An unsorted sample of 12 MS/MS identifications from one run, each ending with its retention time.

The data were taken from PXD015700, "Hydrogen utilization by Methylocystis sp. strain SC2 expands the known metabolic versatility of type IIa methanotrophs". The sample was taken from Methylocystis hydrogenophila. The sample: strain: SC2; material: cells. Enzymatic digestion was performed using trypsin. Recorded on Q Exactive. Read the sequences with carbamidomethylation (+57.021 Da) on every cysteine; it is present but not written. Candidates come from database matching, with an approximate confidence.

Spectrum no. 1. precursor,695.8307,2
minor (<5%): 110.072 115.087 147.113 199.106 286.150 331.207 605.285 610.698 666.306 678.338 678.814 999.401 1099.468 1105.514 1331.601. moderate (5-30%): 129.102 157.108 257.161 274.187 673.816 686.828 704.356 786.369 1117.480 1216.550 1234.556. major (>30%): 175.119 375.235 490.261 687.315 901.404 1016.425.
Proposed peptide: REASQDVDDTVR
Reliability: confident
Assigned peaks: 157.108 is y1-H2O, 175.119 is y1, 257.161 is y2-NH3, 274.187 is y2, 286.150 is b2, 375.235 is y3, 490.261 is y4, 605.285 is y5, 686.828 is precursor-H2O 2+, 687.315 is b6, 704.356 is y6, 786.369 is b7, 901.404 is b8, 999.401 is b9-NH3, 1016.425 is b9, 1099.468 is b10-H2O, 1105.514 is y10, 1117.480 is b10, 1216.550 is b11, 1234.556 is y11
RT: 17.1 min

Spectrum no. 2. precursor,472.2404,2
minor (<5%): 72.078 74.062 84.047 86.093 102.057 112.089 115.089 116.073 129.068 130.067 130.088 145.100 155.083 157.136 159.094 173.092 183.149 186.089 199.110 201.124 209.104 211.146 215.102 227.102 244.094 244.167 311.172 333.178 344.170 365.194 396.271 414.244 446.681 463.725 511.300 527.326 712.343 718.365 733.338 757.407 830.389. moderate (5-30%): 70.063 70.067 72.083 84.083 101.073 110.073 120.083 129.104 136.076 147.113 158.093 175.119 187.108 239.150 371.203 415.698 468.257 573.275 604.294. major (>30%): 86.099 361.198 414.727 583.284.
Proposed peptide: DVRPDWR
Reliability: confident
Assigned peaks: 158.093 is y1-NH3, 159.094 is imm. W, 175.119 is y1, 187.108 is a2, 215.102 is b2, 344.170 is y2-NH3, 361.198 is y2, 365.194 is y5 2+, 371.203 is b3, 414.727 is y6 2+, 463.725 is precursor-NH3 2+, 468.257 is b4, 573.275 is y4, 583.284 is b5
RT: 29.5 min

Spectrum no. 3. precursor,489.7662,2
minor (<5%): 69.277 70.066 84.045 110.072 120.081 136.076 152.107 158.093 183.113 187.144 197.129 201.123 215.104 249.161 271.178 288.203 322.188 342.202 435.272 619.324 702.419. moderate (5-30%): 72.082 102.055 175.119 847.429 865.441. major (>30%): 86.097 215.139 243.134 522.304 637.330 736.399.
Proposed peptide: LEVDSFIR
Reliability: confident
Assigned peaks: 72.082 is imm. V, 84.045 is imm. E-H2O, 86.097 is imm. L/I, 102.055 is imm. E, 120.081 is imm. F, 158.093 is y1-NH3, 175.119 is y1, 215.104 is int VD, 215.139 is a2, 243.134 is b2, 271.178 is y2-NH3, 288.203 is y2, 342.202 is b3, 435.272 is y3, 522.304 is y4, 619.324 is y5-H2O, 637.330 is y5, 736.399 is y6, 847.429 is y7-H2O, 865.441 is y7
RT: 68.3 min

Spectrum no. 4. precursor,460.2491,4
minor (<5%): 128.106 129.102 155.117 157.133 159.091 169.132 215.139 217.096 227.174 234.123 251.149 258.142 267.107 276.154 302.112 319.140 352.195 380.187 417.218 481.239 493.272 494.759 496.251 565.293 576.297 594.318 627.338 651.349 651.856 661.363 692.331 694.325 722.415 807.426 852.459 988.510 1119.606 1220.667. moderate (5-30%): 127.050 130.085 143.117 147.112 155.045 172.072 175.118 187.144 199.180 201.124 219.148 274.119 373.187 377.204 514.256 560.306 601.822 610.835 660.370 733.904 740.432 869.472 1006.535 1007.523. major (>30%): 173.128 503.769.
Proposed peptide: SLGNFVTIHELLHTEK
Reliability: confident
Assigned peaks: 129.102 is y1-H2O, 130.085 is y1-NH3, 147.112 is y1, 172.072 is int GN, 173.128 is a2, 187.144 is int TI-CO, 199.180 is int LL-CO, 201.124 is b2, 215.139 is int TI, 227.174 is int LL, 251.149 is int IH, 258.142 is b3, 267.107 is int HE, 276.154 is y2, 319.140 is int GNF, 352.195 is int TIH, 377.204 is y3, 481.239 is int TIHE, 494.759 is y8-H2O 2+, 496.251 is y4-H2O, 503.769 is y8 2+, 514.256 is y4, 560.306 is y9 2+, 601.822 is y10-H2O 2+, 610.835 is y10 2+, 627.338 is y5, 651.856 is y11-NH3 2+, 660.370 is y11 2+, 722.415 is y6-H2O, 733.904 is y12 2+, 740.432 is y6, 852.459 is y7-NH3, 869.472 is y7, 988.510 is y8-H2O, 1006.535 is y8, 1119.606 is y9, 1220.667 is y10
RT: 77.6 min

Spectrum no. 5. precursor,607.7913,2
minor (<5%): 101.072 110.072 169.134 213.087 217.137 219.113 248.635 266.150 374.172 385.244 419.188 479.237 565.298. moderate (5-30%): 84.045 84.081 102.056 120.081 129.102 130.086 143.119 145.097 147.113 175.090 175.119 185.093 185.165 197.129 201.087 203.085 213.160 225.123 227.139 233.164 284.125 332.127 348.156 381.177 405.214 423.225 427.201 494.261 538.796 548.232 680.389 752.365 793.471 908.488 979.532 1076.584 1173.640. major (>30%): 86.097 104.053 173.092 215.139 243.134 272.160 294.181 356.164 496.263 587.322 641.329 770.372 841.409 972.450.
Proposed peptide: ELMAEFAEFK
Reliability: confident
Assigned peaks: 84.045 is imm. E-H2O, 84.081 is imm. K-NH3, 86.097 is imm. L/I, 102.056 is a1, 104.053 is imm. M, 120.081 is imm. F, 129.102 is y1-H2O, 130.086 is y1-NH3, 147.113 is y1, 173.092 is int AE-CO, 175.090 is int MA-CO, 201.087 is int AE, 203.085 is int MA, 215.139 is a2, 219.113 is int FA, 225.123 is b2-H2O, 243.134 is b2, 294.181 is y2, 332.127 is int MAE, 348.156 is int AEF, 356.164 is b3-H2O, 374.172 is b3, 405.214 is y3-H2O, 423.225 is y3, 427.201 is b4-H2O, 494.261 is y4, 641.329 is y5, 752.365 is y6-H2O, 770.372 is y6, 841.409 is y7, 972.450 is y8
RT: 81.8 min

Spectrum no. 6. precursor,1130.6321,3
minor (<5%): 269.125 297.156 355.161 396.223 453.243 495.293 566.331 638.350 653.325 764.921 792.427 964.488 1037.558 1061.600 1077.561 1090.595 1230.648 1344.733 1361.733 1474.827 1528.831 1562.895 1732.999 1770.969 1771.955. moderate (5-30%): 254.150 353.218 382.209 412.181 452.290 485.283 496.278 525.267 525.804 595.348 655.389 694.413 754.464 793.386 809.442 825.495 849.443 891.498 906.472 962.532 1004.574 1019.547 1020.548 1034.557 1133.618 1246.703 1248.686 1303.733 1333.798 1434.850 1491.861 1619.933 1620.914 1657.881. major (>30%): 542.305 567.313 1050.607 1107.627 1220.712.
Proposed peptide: LEPGVVVDPGAVIGPGAEIGAGTIIGPQAVIGPNVR
Reliability: confident
Assigned peaks: 254.150 is int PGV, 269.125 is int GPN, 297.156 is int PQA, 353.218 is int PGVV, 355.161 is int PGAE, 382.209 is int IGPN, 396.223 is int IGPQ, 452.290 is int PGVVV, 485.283 is y4, 495.293 is int PGAVIG, 496.278 is b5, 525.267 is int PGAEIG, 525.804 is y10 2+, 542.305 is y5, 566.331 is int PQAVIG, 567.313 is int PGVVVD, 595.348 is b6, 655.389 is y6, 694.413 is b7, 754.464 is y7, 809.442 is b8, 825.495 is y8, 1034.557 is b11, 1050.607 is y10, 1090.595 is y11-NH3, 1107.627 is y11, 1133.618 is b12, 1220.712 is y12, 1246.703 is b13, 1303.733 is b14, 1333.798 is y13, 1434.850 is y14, 1474.827 is y15-NH3, 1491.861 is y15, 1528.831 is b17, 1562.895 is y16, 1619.933 is y17, 1657.881 is b18, 1732.999 is y18, 1770.969 is b19
RT: 115.6 min

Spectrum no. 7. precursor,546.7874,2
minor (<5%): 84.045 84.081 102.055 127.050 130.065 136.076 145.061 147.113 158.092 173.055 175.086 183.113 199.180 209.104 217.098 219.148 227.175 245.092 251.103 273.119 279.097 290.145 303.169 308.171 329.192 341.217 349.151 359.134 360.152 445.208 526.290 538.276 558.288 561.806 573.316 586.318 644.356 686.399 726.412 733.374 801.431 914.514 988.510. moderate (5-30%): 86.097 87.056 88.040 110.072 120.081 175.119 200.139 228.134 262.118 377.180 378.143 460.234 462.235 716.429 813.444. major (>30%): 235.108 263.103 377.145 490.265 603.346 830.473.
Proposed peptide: DFNILLSDR
Reliability: confident
Assigned peaks: 86.097 is imm. L/I, 87.056 is imm. N, 88.040 is a1, 120.081 is imm. F, 158.092 is y1-NH3, 175.119 is y1, 199.180 is int IL-CO, 200.139 is int NI-CO, 227.175 is int IL, 228.134 is int NI, 235.108 is a2, 245.092 is b2-H2O, 262.118 is int FN, 263.103 is b2, 273.119 is y2-NH3, 290.145 is y2, 341.217 is int NIL, 349.151 is a3, 359.134 is b3-H2O, 360.152 is y3-NH3, 377.145 is b3, 377.180 is y3, 490.265 is y4, 538.276 is precursor-NH3 2+, 586.318 is y5-NH3, 603.346 is y5, 716.429 is y6, 813.444 is y7-NH3, 830.473 is y7
RT: 76.7 min

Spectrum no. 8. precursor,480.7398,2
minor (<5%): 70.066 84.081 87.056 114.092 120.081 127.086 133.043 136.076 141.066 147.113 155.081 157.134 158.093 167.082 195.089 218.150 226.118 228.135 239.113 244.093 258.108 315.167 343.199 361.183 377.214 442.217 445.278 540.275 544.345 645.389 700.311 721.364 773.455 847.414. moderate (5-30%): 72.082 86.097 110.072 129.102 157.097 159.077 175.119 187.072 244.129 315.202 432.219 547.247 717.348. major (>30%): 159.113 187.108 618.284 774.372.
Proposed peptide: SVGVADAADR
Reliability: confident
Assigned peaks: 72.082 is imm. V, 129.102 is int VG-CO, 157.097 is int VG, 158.093 is y1-NH3, 159.077 is int AD-CO, 159.113 is a2, 175.119 is y1, 187.072 is int AD, 187.108 is b2, 226.118 is b3-H2O, 228.135 is int GVA, 244.129 is b3, 258.108 is int ADA, 315.202 is a4, 343.199 is b4, 361.183 is y3, 432.219 is y4, 547.247 is y5, 618.284 is y6, 717.348 is y7, 774.372 is y8
RT: 22.0 min

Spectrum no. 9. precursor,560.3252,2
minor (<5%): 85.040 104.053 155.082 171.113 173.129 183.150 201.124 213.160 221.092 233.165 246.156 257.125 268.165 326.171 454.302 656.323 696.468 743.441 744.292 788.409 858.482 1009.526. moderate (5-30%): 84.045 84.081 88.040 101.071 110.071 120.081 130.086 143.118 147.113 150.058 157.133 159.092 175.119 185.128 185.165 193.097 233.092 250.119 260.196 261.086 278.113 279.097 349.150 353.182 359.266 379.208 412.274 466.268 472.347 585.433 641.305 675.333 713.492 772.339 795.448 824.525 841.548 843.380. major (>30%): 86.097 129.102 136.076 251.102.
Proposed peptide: DYQQLLVIK
Reliability: confident
Assigned peaks: 84.045 is imm. Q-NH3, 84.081 is imm. K-NH3, 86.097 is imm. L/I, 88.040 is a1, 101.071 is imm. Q, 129.102 is y1-H2O, 130.086 is y1-NH3, 136.076 is imm. Y, 147.113 is y1, 185.165 is int LV-CO, 213.160 is int LV, 251.102 is a2, 257.125 is int QQ, 260.196 is y2, 261.086 is b2-H2O, 279.097 is b2, 359.266 is y3, 454.302 is int QLLV, 472.347 is y4, 585.433 is y5, 696.468 is y6-NH3, 713.492 is y6, 824.525 is y7-NH3, 841.548 is y7
RT: 75.5 min

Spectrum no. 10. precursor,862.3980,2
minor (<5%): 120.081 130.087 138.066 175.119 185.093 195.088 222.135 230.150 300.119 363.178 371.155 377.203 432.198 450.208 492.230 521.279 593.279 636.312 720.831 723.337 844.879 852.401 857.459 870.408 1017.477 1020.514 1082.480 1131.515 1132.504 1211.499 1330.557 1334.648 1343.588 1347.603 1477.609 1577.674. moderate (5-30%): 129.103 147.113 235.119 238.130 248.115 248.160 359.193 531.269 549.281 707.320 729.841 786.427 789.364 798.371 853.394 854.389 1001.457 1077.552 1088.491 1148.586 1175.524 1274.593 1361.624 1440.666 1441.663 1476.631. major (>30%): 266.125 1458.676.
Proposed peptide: AGHPSVSSFFNTDETK
Reliability: confident
Assigned peaks: 120.081 is imm. F, 129.103 is y1-H2O, 130.087 is y1-NH3, 147.113 is y1, 185.093 is int PS, 195.088 is int GH, 230.150 is y2-H2O, 235.119 is int HP, 238.130 is a3, 248.115 is b3-H2O, 248.160 is y2, 266.125 is b3, 359.193 is y3-H2O, 363.178 is b4, 377.203 is y3, 432.198 is b5-H2O, 450.208 is b5, 492.230 is y4, 531.269 is b6-H2O, 549.281 is b6, 593.279 is y5, 636.312 is b7, 707.320 is y6, 720.831 is y13-H2O 2+, 723.337 is b8, 729.841 is y13 2+, 789.364 is y14-H2O 2+, 798.371 is y14 2+, 852.401 is b9-H2O, 853.394 is precursor-H2O 2+, 854.389 is y7, 870.408 is b9, 1001.457 is y8, 1017.477 is b10, 1088.491 is y9, 1131.515 is b11, 1175.524 is y10, 1274.593 is y11, 1330.557 is b13-NH3, 1347.603 is b13, 1361.624 is y12, 1440.666 is y13-H2O, 1441.663 is y13-NH3, 1458.676 is y13, 1476.631 is b14, 1577.674 is b15
RT: 56.5 min

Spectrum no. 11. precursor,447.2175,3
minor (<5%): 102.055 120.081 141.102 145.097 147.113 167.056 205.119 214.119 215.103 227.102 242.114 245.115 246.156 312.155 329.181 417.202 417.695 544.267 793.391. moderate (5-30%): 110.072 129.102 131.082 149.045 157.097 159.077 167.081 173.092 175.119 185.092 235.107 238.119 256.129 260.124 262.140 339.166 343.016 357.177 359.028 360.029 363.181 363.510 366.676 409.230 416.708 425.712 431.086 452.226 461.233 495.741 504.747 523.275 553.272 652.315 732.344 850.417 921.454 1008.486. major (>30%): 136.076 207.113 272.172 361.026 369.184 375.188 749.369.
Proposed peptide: YAPTASPENHPR
Reliability: confident
Assigned peaks: 102.055 is imm. E, 110.072 is imm. H, 131.082 is int AS-CO, 136.076 is imm. Y, 145.097 is int TA-CO, 157.097 is int SP-CO, 159.077 is int AS, 167.081 is int SP-H2O, 173.092 is int TA, 175.119 is y1, 185.092 is int SP, 205.119 is y3 2+, 207.113 is a2, 227.102 is int PE, 235.107 is b2, 238.119 is int ASP-H2O, 242.114 is int TAS-H2O, 256.129 is int ASP, 260.124 is int TAS, 262.140 is y4 2+, 272.172 is y2, 357.177 is int PTAS, 366.676 is y6-NH3 2+, 369.184 is y10 3+, 375.188 is y6 2+, 409.230 is y3, 495.741 is y9-H2O 2+, 504.747 is y9 2+, 523.275 is y4, 544.267 is y10-H2O 2+, 553.272 is y10 2+, 652.315 is y5, 732.344 is y6-NH3, 749.369 is y6, 1008.486 is y9
RT: 16.8 min

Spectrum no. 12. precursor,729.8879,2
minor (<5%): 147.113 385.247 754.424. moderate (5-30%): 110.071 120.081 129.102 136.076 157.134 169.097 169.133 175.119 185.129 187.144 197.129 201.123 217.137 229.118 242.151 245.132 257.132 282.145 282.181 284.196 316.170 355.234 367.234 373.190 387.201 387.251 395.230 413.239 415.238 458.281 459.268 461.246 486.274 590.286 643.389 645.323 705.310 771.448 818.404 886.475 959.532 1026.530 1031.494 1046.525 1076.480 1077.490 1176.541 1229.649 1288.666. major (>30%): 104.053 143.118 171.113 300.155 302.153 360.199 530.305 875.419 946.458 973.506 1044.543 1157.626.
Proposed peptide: AVMLASDQLAVGGAR
Reliability: confident
Assigned peaks: 104.053 is imm. M, 143.118 is a2, 157.134 is int LA-CO, 171.113 is b2, 175.119 is y1, 185.129 is int LA, 217.137 is int ML-CO, 242.151 is int QL, 245.132 is int ML, 284.196 is int LAV, 302.153 is b3, 316.170 is int MLA, 360.199 is y4, 415.238 is b4, 458.281 is a5, 459.268 is y5, 486.274 is b5, 530.305 is y6, 643.389 is y7, 754.424 is y8-NH3, 771.448 is y8, 886.475 is y9, 973.506 is y10, 1026.530 is y11-H2O, 1044.543 is y11, 1157.626 is y12, 1288.666 is y13
RT: 62.9 min